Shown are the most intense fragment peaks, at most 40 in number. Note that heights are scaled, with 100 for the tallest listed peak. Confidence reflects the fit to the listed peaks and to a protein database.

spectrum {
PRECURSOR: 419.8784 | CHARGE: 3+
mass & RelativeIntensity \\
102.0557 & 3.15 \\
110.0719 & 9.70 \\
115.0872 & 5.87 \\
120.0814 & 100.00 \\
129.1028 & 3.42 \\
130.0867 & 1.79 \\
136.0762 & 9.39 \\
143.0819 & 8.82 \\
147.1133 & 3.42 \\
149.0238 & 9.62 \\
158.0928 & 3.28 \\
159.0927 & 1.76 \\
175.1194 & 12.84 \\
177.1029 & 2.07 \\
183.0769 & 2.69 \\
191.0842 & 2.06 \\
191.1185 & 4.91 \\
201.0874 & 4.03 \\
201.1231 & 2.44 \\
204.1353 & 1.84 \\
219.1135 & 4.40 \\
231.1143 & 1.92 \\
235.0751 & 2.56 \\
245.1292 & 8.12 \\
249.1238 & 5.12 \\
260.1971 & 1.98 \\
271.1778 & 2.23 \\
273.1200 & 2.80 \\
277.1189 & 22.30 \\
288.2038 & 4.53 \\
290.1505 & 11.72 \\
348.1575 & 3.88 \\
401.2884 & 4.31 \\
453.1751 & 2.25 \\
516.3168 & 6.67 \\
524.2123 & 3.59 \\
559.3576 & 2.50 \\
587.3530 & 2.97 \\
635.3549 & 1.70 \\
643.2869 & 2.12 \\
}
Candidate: AEHDAFADILR
P(correct): 99%
Modifications: none
Share of listed intensity explained: 63%
Bonds covered: 8 of 10
Source protein: Arginine deiminase (arcA, A0ABY3YXT0)
Protein positions: 48-58
Protein's organism: Streptomyces rimosus
Peaks accounted for: imm F (120.0814), y1 (175.1194), internal AFA (290.1505), imm H (110.0719), y4 (516.3168), internal AF-28 (191.1185), y2 (288.2038), internal AF (219.1135), y3 (401.2884), b2 (201.0874), b5 (524.2123), y1-17 (158.0928), imm E (102.0557), y5 (587.3530), b2-18 (183.0769), b4 (453.1751), y2-17 (271.1778)

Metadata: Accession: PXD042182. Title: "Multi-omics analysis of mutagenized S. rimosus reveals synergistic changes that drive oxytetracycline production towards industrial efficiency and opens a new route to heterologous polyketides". The sample originates from Streptomyces rimosus subsp. rimosus. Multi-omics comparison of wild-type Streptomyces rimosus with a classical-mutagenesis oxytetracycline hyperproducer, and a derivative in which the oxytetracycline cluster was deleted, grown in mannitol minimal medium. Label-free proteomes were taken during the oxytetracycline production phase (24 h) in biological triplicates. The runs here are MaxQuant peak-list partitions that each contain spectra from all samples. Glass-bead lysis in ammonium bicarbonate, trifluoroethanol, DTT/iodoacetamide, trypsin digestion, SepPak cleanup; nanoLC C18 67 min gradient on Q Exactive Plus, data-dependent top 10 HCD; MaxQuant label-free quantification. Experimental condition: material: cells. Cleaved with trypsin. Processing: isotope clusters collapsed and converted to charge 1; other peaks left as measured.